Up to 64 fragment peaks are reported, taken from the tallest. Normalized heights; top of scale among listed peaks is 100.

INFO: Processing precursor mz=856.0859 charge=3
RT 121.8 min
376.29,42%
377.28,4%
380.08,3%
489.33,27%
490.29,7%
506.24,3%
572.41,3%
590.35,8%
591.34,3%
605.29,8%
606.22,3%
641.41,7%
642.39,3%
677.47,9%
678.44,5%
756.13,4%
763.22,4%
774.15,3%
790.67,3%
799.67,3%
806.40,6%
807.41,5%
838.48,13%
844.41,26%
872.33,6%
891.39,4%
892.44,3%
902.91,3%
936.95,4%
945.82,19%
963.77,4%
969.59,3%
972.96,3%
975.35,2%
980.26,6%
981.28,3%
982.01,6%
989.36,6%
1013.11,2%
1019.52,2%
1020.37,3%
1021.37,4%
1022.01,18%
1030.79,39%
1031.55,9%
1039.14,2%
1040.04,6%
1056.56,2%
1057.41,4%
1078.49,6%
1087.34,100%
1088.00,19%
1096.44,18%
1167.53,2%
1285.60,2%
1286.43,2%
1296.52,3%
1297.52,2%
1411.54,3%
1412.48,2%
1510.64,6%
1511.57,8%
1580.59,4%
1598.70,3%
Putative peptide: VYDQVGTQEFEDVSYESTLK(+229.16) (confidence 99%)
Modified residues: a TMT 6/10/11-plex tag on K20 | Calculated monoisotopic mass: 2565.2325 Da | Precursor mass error: +1.3 ppm | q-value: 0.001 | Protein match: Thimet oligopeptidase (THOP1, P52888) | Organism: Homo sapiens | Precursor neutral mass: 2565.236 Da | Order not fixed by the main ion series: V1-Q4, G6-T7
Peak identities: y1 = 376.29; y2 = 489.33; y3 = 590.35; y4 = 677.47; y5 = 806.40; y6 = 969.59; y7 = 1056.56; y12²⁺ = 838.48; b4 = 506.24; b5 = 605.29; b7 = 763.22; b8 = 891.39; b9 = 1020.37; b10 = 1167.53; b11 = 1296.52; b12 = 1411.54; b13 = 1510.64; b16²⁺ = 945.82; b19²⁺ = 1096.44; y3-H2O = 572.41; y16-H2O²⁺ = 1022.01; b19-H2O²⁺ = 1087.34; y16²⁺ or b18-H2O²⁺ = 1030.79; y1 iso1 = 377.28; y2 iso1 = 490.29; y3 iso1 = 591.34; b5 iso1 = 606.22; y4 iso1 = 678.44; b8 iso1 = 892.44; b11 iso1 = 1297.52; b12 iso1 = 1412.48

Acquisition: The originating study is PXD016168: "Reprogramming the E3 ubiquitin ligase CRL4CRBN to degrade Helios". Origin (species): Homo sapiens. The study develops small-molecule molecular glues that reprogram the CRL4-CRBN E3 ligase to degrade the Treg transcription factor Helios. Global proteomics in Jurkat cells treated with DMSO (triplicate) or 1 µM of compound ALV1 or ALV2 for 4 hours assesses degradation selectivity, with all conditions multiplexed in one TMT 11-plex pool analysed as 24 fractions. Experimental condition: run type: fraction series; strain: Jurkat; material: cells; health: T-cell acute lymphoblastic leukemia cell line; time: 4 hours; tmt channels: vehicle (DMSO) x3, ALV1 1 µM, ALV2 1 µM; fraction: 6. Digestion protease: trypsin. Recorded with CID fragmentation (instrument: Orbitrap Fusion Lumos). Expect fragment mass errors of up to 0.5 m/z.